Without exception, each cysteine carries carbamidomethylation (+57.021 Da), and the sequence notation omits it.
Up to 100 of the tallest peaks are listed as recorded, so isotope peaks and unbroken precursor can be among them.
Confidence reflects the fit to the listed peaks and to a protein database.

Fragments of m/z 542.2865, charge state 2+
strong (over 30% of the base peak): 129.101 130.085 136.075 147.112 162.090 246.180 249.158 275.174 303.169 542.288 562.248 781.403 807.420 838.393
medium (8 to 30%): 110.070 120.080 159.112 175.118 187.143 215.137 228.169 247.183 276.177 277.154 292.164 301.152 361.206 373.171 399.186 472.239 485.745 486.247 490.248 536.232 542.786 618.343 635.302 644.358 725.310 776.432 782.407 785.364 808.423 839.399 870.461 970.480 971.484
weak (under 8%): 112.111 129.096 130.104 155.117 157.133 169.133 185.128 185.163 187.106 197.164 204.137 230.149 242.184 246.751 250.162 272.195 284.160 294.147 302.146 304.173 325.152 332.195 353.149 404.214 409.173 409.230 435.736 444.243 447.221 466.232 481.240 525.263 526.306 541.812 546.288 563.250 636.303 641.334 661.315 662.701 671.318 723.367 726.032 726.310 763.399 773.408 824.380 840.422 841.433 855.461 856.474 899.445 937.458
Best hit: no confident match

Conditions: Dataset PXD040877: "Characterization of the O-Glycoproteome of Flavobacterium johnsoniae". The sample under study is from Flavobacterium johnsoniae UW101. Conditions of this sample: strain: UW101; material: soluble fraction; extract: SDS-PAGE gel bands, trypsin digest. Proteolysis: trypsin. The instrument used was Orbitrap Fusion Lumos.